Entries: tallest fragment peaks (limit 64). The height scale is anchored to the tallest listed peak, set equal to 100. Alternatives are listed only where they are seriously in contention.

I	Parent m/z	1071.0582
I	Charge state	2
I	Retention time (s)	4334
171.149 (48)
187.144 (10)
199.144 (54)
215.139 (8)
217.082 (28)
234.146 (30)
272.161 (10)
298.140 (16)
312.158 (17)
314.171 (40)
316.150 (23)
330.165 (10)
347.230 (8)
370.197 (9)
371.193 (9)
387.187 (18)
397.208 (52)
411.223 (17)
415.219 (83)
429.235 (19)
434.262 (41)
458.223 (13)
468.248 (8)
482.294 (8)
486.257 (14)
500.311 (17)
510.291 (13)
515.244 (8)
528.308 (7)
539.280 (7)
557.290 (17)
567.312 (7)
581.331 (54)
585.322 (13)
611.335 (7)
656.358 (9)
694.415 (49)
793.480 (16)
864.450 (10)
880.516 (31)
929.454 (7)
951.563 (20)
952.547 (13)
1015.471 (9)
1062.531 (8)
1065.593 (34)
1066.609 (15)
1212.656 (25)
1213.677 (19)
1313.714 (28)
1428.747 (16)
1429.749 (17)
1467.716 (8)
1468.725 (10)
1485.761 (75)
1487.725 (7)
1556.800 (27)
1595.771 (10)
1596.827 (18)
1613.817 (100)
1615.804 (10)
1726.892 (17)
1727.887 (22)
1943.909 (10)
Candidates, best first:
#1 VVDTLGAGDTFNASVIFSLSK (confidence 99%)
Formula: C96H153N23O32; Error: -1.6 ppm; Bonds covered: 18 of 20; Taxon: Mus musculus; Order taken from the database: S20-K21
Explained peaks: {"y2": 234.146, "y3": 347.230, "y4": 434.262, "y5": 581.331, "y6": 694.415, "y7": 793.480, "y8": 880.516, "y9": 951.563, "y10": 1065.593, "y11": 1212.656, "y12": 1313.714, "y13": 1428.747, "y14": 1485.761, "y15": 1556.800, "y16": 1613.817, "y17": 1726.892, "b2": 199.144, "b3": 314.171, "b4": 415.219, "b5": 528.308, "b6": 585.322, "b7": 656.358, "b10": 929.454, "y14-17": 1468.725, "b4-18": 397.208, "b5-18": 510.291, "b6-18": 567.312, "a2": 171.149, "a5": 500.311, "TL-28 internal": 187.144, "TL internal": 215.139, "DT internal": 217.082, "TLG internal": 272.161, "VDT-18 internal": 298.140, "DTL-18 internal": 312.158, "VDT internal": 316.150, "DTL internal": 330.165, "DTLG internal": 387.187, "VDTL internal": 429.235, "y13 13C": 1429.749, "y17 13C": 1727.887}

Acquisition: Sample: Mus musculus. Recorded for this sample: material: visceral (epididymal) adipose tissue explant secretome; treatment: exercise training; health: obese; medium: EX-CELL 325 PF CHO serum-free medium. Digested with trypsin.